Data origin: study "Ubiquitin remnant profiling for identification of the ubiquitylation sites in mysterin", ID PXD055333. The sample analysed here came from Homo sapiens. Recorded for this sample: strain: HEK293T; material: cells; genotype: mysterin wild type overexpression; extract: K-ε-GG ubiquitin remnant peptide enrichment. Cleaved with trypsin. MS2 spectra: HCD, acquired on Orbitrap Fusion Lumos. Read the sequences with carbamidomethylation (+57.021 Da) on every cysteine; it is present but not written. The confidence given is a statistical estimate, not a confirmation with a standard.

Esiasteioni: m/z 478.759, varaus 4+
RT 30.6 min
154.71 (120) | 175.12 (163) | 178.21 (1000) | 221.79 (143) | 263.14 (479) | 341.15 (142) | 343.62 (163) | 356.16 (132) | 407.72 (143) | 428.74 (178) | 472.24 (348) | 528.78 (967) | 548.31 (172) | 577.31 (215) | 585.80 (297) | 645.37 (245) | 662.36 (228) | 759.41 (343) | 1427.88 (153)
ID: KKGEPHHELPPGSTK[GG]R
Posterior probability: 0.90
Modified residues: a diglycine remnant of ubiquitin on K15 | Monoisotopic mass: 1911.0075 Da | Share of listed intensity explained: 46% | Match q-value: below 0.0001 | Taxon: Homo sapiens
Peak annotations:
154.71 (120) <?> | 175.12 (163) <y1> | 178.21 (1000) <?> | 221.79 (143) <?> | 263.14 (479) <?> | 341.15 (142) <?> | 343.62 (163) <?> | 356.16 (132) <?> | 407.72 (143) <b7^2> | 428.74 (178) <y7^2> | 472.24 (348) <b8^2> | 528.78 (967) <b9^2> | 548.31 (172) <?> | 577.31 (215) <b10^2> | 585.80 (297) <?> | 645.37 (245) <?> | 662.36 (228) <y5> | 759.41 (343) <y6> | 1427.88 (153) <?>